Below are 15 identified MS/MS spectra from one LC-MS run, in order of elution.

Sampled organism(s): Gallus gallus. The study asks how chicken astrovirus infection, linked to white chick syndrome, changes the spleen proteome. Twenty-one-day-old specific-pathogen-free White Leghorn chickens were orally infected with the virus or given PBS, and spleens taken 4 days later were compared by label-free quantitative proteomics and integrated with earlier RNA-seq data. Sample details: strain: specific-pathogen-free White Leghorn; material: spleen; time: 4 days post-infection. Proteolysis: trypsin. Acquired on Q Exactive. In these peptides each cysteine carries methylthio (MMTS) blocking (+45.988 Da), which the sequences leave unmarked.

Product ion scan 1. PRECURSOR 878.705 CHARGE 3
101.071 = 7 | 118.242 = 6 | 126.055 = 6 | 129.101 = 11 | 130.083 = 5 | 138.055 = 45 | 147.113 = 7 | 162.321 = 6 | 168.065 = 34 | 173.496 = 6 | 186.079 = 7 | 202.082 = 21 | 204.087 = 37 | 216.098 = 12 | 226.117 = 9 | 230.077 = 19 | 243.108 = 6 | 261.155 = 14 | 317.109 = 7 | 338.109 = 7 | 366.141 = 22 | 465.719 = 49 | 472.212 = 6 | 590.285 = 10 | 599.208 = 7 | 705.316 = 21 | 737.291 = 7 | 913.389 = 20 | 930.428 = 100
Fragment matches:
y1 +K: 147.113
y2 +N: 261.155
y5 +NNT: 590.285
y6 +D: 705.316
y8 +PQ: 930.428
y8++: 465.719
b2 +DN: 230.077
b3 +S: 317.109
y1-H2O: 129.101
b7-NH3: 599.208
a2: 202.082
int. SQ: 216.098
int. PQ: 226.117
int. NQ: 243.108
int. QTNQ: 472.212
immonium Q: 101.071
Peptide call: DNSGGANSQTNQQSNSNPQDNNTNK, probable
Modifications: none
Theoretical neutral mass: 2633.0934 Da

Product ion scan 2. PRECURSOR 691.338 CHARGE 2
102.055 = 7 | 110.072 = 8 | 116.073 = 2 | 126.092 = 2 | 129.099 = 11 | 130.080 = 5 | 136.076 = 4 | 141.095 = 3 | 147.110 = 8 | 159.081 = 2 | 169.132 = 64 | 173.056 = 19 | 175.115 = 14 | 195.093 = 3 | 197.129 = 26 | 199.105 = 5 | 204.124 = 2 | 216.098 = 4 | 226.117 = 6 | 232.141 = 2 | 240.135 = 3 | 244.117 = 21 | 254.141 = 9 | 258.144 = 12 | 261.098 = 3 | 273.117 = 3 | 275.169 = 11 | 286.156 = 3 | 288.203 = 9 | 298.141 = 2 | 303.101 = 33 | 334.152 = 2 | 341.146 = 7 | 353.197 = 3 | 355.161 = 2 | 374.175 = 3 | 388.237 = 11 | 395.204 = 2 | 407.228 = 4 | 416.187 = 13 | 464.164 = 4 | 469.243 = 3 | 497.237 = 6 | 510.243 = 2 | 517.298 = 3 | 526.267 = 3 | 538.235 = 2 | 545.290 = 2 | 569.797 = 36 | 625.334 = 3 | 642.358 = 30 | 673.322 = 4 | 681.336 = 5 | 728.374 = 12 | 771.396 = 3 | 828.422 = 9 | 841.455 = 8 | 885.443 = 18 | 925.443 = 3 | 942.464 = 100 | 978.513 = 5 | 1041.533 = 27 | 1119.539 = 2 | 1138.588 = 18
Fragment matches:
y2 +LR: 288.203
y5 +PQE: 642.358
y6 +E: 771.396
y7 +G: 828.422
y8 +G: 885.443
y9 +G: 942.464
y10 +V: 1041.533
y11 +P: 1138.588
y11++: 569.797
b2 +DG: 173.056
b4 +AP: 341.146
b6 +VG: 497.237
y5-NH3: 625.334
y9-NH3: 925.443
a3: 216.098
a6: 469.243
int. PV: 197.129
int. PQ: 226.117
int. EPQ: 355.161
immonium E: 102.055
Peptide call: DGAPVGGGEPQELR, secure
Modifications: none
Theoretical neutral mass: 1380.6634 Da

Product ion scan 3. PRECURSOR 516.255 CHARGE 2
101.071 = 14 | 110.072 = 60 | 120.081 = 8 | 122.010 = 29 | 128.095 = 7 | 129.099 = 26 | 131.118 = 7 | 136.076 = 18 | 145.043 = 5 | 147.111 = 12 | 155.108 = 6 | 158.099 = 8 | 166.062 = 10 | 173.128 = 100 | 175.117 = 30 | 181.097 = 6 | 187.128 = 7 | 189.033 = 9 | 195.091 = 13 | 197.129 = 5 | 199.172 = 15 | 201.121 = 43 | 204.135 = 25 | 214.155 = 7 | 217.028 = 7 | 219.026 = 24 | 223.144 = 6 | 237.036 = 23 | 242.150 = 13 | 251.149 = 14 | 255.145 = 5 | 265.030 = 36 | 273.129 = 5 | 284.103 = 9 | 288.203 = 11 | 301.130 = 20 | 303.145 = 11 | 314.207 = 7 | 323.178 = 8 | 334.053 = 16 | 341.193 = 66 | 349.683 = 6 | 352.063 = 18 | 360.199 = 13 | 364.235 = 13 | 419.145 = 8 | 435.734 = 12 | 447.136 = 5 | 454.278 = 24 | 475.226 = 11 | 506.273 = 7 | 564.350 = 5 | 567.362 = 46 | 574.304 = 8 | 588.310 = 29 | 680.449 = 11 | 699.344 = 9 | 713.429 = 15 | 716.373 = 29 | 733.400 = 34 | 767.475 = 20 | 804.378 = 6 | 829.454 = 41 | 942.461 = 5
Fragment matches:
y1 +K: 147.111
y2 +G: 204.135
y3 +H: 341.193
y4 +I: 454.278
y5 +L: 567.362
y6 +I: 680.449
y7 +S: 767.475
b2 +CD: 265.030
b3 +S: 352.063
b3-H2O: 334.053
b4-H2O: 447.136
a1: 122.010
a2: 237.036
int. LIH: 364.235
immonium H: 110.072
Peptide call: CDSILIHGK, secure
Modifications: only the fixed ones
Theoretical neutral mass: 1030.4940 Da
Likely also present: TVLQIDNAR (2+, m/z 515.29): y1 175.117, b2 201.121, b3 314.207, y3 360.199, y4 475.226, y5 588.310, y6 716.373, y7 829.454

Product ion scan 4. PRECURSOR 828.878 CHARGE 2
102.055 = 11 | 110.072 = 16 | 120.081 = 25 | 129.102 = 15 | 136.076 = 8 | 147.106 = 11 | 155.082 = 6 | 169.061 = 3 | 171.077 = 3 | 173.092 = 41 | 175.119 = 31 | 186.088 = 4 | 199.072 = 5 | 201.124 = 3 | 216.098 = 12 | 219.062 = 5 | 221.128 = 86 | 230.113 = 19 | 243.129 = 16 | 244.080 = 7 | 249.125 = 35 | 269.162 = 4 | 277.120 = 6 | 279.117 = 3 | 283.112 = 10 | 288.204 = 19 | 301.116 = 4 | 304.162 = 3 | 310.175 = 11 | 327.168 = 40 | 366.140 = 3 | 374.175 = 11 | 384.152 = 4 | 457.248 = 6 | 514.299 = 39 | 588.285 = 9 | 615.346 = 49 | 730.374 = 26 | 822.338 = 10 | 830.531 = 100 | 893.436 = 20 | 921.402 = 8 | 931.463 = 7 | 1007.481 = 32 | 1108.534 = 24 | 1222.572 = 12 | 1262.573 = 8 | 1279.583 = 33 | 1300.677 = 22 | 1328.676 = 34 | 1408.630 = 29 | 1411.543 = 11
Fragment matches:
y1 +R: 175.119
y2 +L: 288.204
y4 +PE: 514.299
y5 +T: 615.346
y6 +D: 730.374
y7 +Y: 893.436
y8 +N: 1007.481
y9 +T: 1108.534
y10 +N: 1222.572
y11 +G: 1279.583
y12 +E: 1408.630
b2 +TF: 249.125
y11-NH3: 1262.573
a2: 221.128
int. NT: 216.098
int. FE: 277.120
int. EGN: 301.116
immonium E: 102.055
immonium F: 120.081
immonium Y: 136.076
Peptide call: TFEGNTNYDTPELR, secure
Modifications: none
Theoretical neutral mass: 1655.7427 Da

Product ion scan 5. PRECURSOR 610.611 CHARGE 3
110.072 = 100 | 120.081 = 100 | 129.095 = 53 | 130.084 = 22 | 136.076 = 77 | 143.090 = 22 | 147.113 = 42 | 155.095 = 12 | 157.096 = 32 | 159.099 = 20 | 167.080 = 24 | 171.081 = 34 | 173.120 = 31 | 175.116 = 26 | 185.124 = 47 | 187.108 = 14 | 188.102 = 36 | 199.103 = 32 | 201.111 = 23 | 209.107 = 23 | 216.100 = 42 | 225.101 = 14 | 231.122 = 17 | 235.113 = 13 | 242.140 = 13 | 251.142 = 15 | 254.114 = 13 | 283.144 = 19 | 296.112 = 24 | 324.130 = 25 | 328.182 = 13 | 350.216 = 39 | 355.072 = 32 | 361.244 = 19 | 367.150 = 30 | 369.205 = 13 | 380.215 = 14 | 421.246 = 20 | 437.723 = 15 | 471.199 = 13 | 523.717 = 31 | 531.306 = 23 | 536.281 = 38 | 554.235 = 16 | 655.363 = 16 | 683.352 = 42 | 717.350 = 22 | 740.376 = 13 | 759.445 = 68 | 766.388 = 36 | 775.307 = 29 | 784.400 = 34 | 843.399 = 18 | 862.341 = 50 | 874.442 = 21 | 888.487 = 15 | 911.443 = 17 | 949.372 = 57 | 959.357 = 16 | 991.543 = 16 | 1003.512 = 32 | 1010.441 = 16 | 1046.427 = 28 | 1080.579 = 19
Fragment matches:
y1 +K: 147.113
y2 +C: 296.112
y3 +A: 367.150
y7: 775.307
y8 +S: 862.341
y9 +S: 949.372
y10 +P: 1046.427
y10++: 523.717
b3 +LVH: 350.216
b5 +AD: 536.281
b6 +F: 683.352
b7 +T: 784.400
y1-NH3: 130.084
b7-H2O: 766.388
int. HAD: 324.130
int. HADF: 471.199
immonium H: 110.072
immonium F: 120.081
immonium Y: 136.076
Peptide call: LVHADFTPSSGSTYACK, secure
Modifications: only the fixed ones
Theoretical neutral mass: 1828.8124 Da

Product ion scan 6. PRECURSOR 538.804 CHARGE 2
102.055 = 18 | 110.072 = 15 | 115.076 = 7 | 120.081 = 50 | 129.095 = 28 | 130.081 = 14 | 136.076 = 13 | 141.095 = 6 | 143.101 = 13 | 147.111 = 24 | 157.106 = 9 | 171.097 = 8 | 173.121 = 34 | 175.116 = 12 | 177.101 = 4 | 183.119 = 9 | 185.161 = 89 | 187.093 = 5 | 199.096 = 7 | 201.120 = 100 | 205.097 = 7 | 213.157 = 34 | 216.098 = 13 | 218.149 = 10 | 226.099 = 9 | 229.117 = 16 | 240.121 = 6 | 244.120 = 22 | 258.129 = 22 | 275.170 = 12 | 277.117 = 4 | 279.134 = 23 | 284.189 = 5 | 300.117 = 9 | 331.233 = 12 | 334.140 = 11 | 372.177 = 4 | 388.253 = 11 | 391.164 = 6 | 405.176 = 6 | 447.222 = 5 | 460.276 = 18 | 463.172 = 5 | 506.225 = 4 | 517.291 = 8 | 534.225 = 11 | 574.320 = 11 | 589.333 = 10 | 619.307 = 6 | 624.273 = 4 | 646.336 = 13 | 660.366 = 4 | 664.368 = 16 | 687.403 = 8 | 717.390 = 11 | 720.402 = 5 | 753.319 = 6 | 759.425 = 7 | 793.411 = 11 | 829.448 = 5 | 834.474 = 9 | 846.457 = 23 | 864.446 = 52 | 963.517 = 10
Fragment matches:
y1 +K: 147.111
y2 +A: 218.149
y3 +I: 331.233
y4 +E: 460.276
y6 +GF: 664.368
y7 +E: 793.411
y8 +A: 864.446
y9 +V: 963.517
b2 +IV: 213.157
y2-NH3: 201.120
y5-H2O: 589.333
a2: 185.161
int. GF-CO: 177.101
int. GF: 205.097
int. FE: 277.117
int. EGF: 334.140
int. AEGF: 405.176
int. GFEI: 447.222
immonium E: 102.055
immonium F: 120.081
Peptide call: IVAEGFEIAK, secure
Modifications: none
Theoretical neutral mass: 1075.5914 Da

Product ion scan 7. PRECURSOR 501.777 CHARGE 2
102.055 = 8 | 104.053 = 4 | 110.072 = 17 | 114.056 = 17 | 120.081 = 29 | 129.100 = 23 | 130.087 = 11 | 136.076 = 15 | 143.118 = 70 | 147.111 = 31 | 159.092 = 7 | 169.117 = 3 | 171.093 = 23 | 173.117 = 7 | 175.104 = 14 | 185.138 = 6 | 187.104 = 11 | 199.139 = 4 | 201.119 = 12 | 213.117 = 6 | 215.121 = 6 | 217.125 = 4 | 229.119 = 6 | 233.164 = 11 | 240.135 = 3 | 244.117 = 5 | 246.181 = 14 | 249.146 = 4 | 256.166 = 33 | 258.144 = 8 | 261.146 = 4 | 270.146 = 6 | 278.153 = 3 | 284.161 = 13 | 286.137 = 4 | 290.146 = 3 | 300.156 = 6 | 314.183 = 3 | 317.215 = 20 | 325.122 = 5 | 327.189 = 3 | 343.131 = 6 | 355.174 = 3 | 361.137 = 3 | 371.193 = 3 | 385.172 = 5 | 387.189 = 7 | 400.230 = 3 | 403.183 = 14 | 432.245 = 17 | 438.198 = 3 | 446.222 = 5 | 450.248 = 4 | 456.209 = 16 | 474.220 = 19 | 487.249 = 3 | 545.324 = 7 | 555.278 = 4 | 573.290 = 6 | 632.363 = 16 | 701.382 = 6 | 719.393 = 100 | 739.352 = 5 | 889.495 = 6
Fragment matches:
y1 +K: 147.111
y2 +V: 246.181
y3 +A: 317.215
y4 +D: 432.245
y5 +I: 545.324
y6 +S: 632.363
y7 +S: 719.393
y9 +GI: 889.495
b1 +[Acetyl]-A: 114.056
b3 +GI: 284.161
b4 +S: 371.193
y1-NH3: 130.087
y7-H2O: 701.382
b8-H2O: 739.352
a3: 256.166
int. ID: 229.119
int. GIS-H2O: 240.135
int. GIS: 258.144
int. IDA: 300.156
int. SIDA: 387.189
int. SSID: 403.183
Peptide call: [Acetyl]-AGISSIDAVK, secure
Modifications: acetylation on the N-terminus
Theoretical neutral mass: 1001.5393 Da

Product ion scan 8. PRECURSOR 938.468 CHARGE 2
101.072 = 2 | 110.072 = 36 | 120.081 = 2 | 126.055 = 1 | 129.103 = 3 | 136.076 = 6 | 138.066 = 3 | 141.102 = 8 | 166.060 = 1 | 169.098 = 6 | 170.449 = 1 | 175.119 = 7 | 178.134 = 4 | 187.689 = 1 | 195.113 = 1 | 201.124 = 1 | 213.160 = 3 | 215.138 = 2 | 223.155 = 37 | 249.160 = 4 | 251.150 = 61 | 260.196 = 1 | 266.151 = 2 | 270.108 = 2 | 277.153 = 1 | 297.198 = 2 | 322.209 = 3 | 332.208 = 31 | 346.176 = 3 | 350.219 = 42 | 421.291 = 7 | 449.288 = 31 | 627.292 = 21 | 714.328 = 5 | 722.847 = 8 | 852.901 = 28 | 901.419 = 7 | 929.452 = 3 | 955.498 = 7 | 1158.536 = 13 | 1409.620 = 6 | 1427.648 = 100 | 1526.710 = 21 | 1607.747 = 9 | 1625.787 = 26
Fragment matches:
y1 +R: 175.119
y5: 627.292
y13: 1427.648
y13++: 714.328
y14 +V: 1526.710
y15 +V: 1625.787
b2 +HL: 251.150
b3 +V: 350.219
b4 +V: 449.288
b3-H2O: 332.208
a2: 223.155
a4: 421.291
int. LV: 213.160
int. TI: 215.138
int. PGD: 270.108
immonium H: 110.072
immonium Y: 136.076
Peptide call: HLVVPGDTITTDTGYMR, probable
Modifications: none
Theoretical neutral mass: 1874.9196 Da

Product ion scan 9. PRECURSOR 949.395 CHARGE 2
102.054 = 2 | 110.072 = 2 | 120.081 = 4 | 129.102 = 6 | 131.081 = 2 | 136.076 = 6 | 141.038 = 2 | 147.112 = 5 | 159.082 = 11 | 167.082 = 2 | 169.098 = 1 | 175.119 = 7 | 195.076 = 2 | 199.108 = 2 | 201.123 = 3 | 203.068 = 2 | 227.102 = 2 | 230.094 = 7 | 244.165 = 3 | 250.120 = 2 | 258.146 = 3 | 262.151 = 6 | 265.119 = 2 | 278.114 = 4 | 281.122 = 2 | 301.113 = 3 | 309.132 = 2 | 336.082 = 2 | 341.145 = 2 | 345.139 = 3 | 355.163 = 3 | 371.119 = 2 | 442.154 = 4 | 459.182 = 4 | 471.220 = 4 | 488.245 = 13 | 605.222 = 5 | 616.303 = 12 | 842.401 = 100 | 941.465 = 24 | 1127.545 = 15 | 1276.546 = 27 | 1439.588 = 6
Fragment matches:
y1 +R: 175.119
y2 +S: 262.151
y4 +PE: 488.245
y5 +Q: 616.303
y7 +PE: 842.401
y8 +V: 941.465
y9 +W: 1127.545
y10 +C: 1276.546
b4: 345.139
b5 +N: 459.182
y4-NH3: 471.220
b5-NH3: 442.154
b6-NH3: 605.222
a2: 131.081
int. PE-CO: 199.108
int. PE: 227.102
int. NY-CO: 250.120
int. NY: 278.114
int. ADN: 301.113
int. CW: 336.082
int. PEQ: 355.163
immonium E: 102.054
immonium Y: 136.076
Peptide call: SAADNYCWVPEQPESR, secure
Modifications: only the fixed ones
Theoretical neutral mass: 1896.7771 Da

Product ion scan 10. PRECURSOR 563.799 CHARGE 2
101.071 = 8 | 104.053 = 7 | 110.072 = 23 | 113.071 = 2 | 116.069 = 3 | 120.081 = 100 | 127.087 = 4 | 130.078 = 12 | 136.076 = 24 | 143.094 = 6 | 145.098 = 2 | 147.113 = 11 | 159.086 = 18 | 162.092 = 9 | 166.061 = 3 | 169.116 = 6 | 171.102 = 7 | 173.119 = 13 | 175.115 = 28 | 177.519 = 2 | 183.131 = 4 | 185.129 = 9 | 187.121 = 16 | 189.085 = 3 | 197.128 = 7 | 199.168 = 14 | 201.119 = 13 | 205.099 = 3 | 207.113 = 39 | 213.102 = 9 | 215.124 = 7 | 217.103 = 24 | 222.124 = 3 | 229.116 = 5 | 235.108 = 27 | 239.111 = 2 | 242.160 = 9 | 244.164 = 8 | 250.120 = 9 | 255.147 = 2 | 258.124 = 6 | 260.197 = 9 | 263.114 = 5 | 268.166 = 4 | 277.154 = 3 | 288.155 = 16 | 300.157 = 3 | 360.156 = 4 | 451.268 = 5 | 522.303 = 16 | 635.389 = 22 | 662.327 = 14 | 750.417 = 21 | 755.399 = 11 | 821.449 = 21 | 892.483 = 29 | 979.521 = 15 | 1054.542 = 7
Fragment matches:
y1 +R: 175.115
y3 +YL: 451.268
y4 +A: 522.303
y5 +I: 635.389
y6 +D: 750.417
y7 +A: 821.449
y8 +A: 892.483
y9 +S: 979.521
b2 +FS: 235.108
a2: 207.113
int. IA: 185.129
int. DI: 229.116
int. YL: 277.154
int. ADI: 300.157
immonium F: 120.081
immonium Y: 136.076
Peptide call: FSAADIAYLR, secure
Modifications: none
Theoretical neutral mass: 1125.5819 Da

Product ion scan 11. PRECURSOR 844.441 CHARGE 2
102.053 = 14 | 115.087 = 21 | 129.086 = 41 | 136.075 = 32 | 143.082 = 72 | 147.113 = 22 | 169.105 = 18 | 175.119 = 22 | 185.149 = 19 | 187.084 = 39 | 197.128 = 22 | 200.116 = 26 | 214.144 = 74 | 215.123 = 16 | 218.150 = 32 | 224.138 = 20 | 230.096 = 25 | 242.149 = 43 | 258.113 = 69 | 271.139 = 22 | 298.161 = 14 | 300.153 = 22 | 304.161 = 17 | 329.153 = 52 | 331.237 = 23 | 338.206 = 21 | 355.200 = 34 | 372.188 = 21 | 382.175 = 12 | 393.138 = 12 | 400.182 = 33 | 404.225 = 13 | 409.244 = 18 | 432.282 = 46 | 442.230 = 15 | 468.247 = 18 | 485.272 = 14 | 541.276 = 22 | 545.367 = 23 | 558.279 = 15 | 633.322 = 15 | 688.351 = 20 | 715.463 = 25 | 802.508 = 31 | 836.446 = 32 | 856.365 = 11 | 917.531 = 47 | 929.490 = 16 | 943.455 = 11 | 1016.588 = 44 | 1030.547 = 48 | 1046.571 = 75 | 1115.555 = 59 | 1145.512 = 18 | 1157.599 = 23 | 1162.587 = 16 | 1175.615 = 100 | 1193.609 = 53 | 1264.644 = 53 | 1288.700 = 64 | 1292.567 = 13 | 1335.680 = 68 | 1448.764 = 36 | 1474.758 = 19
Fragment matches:
y1 +K: 147.113
y2 +A: 218.150
y3 +L: 331.237
y4 +T: 432.282
y5 +L: 545.367
y8 +SGL: 802.508
y9 +D: 917.531
y10 +E: 1046.571
y11 +E: 1175.615
y12 +L: 1288.700
y14 +GE: 1474.758
b2 +AA: 143.082
b4 +AG: 271.139
b5 +E: 400.182
y11-H2O: 1157.599
b5-H2O: 382.175
a2: 115.087
a5: 372.188
int. GEL: 300.153
Peptide call: AAAGELEEDSGLLTLAK, secure
Modifications: none
Theoretical neutral mass: 1686.8676 Da

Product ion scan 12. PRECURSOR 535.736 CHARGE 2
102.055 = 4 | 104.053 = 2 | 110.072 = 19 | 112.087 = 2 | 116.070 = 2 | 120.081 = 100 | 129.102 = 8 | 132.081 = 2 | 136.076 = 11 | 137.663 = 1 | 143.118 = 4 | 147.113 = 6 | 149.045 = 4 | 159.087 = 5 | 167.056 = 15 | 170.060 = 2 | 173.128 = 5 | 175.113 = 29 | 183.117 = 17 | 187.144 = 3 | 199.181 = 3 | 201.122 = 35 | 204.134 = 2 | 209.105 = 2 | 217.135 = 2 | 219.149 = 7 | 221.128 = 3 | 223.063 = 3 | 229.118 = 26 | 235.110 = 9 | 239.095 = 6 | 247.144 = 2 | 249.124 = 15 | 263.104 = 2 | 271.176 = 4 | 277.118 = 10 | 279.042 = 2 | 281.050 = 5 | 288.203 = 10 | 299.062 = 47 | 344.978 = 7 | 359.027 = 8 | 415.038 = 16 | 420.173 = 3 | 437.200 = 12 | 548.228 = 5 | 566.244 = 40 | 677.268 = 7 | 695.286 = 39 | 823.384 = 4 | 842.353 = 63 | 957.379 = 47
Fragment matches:
y2 +LR: 288.203
y3 +C: 437.200
y4 +E: 566.244
y5 +E: 695.286
y6 +F: 842.353
y7 +D: 957.379
b2 +LD: 229.118
y2-NH3: 271.176
y3-NH3: 420.173
y4-H2O: 548.228
y5-H2O: 677.268
a2: 201.122
int. FE-CO: 249.124
int. DF: 263.104
int. FE: 277.118
immonium E: 102.055
immonium R-NH3: 112.087
immonium F: 120.081
Peptide call: LDFEECLR, secure
Modifications: only the fixed ones
Theoretical neutral mass: 1069.4573 Da

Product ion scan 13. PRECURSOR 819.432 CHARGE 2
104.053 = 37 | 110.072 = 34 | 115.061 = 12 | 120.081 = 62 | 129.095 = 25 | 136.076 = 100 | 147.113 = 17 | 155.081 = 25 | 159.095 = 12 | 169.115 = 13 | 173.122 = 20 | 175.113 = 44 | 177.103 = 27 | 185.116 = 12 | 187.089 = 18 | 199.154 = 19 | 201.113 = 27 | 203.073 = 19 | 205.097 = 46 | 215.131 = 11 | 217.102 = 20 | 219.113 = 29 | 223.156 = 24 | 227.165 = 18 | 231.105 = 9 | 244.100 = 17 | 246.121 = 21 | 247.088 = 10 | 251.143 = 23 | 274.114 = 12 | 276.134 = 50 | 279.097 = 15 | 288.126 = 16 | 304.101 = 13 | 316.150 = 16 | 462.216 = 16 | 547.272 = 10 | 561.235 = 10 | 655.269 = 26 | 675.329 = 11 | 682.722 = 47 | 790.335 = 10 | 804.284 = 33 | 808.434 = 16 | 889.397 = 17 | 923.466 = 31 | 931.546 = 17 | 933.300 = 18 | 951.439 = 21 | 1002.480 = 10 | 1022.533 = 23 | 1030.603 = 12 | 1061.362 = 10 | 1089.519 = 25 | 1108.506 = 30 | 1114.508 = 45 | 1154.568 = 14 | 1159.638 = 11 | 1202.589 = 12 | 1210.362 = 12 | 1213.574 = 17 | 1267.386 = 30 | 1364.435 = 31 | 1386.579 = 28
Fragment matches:
y1 +K: 147.113
y8: 931.546
y9 +V: 1030.603
y10 +E: 1159.638
b3 +SDL: 316.150
immonium M: 104.053
immonium Y: 136.076
Peptide call: SDLYEVMQAVINKK, probable
Modifications: none
Theoretical neutral mass: 1636.8494 Da
Likely also present: GFAFVYFENVEDAK (2+, m/z 818.39): b2 205.097, b3 276.134, y4 462.216, y6 675.329, y8 951.439, y9 1114.508, y10 1213.574

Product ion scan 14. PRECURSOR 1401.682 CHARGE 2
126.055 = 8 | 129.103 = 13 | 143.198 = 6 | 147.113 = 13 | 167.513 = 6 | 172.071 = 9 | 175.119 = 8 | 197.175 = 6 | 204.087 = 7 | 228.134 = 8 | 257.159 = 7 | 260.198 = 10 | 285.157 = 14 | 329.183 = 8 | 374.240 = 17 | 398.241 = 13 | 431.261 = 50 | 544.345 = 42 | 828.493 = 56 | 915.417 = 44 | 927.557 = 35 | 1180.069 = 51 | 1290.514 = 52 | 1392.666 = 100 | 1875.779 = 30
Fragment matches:
y1 +K: 147.113
y2 +L: 260.198
y3 +N: 374.240
y4 +G: 431.261
y5 +L: 544.345
y8 +GNI: 828.493
y9 +V: 927.557
y21++: 1180.069
b3 +ITN: 329.183
b8: 915.417
b11 +EMD: 1290.514
b16: 1875.779
y1-H2O: 129.103
parent-H2O++: 1392.666
int. GN: 172.071
int. NL: 228.134
int. QVG: 285.157
int. GNIL: 398.241
Peptide call: ITNDAREDEMDENLTQVGNILGNLK, probable
Modifications: none
Theoretical neutral mass: 2801.3502 Da

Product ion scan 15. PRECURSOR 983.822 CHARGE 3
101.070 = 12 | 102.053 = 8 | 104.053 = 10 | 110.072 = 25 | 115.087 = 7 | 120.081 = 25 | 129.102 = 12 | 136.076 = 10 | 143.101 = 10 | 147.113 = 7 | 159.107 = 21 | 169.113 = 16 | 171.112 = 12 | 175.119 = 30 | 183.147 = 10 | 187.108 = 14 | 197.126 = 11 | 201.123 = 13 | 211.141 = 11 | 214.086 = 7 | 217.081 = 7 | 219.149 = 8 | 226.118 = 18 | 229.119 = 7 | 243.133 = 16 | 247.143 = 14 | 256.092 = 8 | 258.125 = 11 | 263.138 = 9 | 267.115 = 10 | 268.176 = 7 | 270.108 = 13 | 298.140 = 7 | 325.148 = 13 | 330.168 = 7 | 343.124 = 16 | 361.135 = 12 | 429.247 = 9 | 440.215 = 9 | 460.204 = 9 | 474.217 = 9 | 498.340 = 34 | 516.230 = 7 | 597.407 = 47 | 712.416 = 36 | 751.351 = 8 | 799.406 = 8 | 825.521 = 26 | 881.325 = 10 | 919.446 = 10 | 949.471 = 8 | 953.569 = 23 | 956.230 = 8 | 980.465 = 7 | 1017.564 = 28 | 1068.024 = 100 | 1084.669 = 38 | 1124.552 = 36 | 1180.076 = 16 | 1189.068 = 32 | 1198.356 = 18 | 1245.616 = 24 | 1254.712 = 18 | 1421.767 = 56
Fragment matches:
y1 +R: 175.119
y4 +PLL: 498.340
y5 +V: 597.407
y7 +LD: 825.521
y8 +Q: 953.569
y11 +GLM: 1254.712
y16++: 919.446
y19++ +PAE: 1068.024
y20++ +L: 1124.552
y21++ +E: 1189.068
y22++ +L: 1245.616
b2 +VS: 187.108
b5 +GSE: 460.204
y21-H2O++: 1180.076
b3-H2O: 226.118
int. GL: 171.112
int. VP: 197.126
int. LD-CO: 201.123
int. SE: 217.081
int. LD: 229.119
int. EL: 243.133
int. PAE: 298.140
int. SGSE: 361.135
immonium Q: 101.070
immonium M: 104.053
immonium H: 110.072
Peptide call: VSGSELELPAEHCEPAGLMQLDVPLLR, probable
Modifications: only the fixed ones
Theoretical neutral mass: 2948.4446 Da
Likely also present: DGPLGETVLECYNCGCR (2+, m/z 983.87): b3 270.108, b5 440.215, y7 956.230, y9 1198.356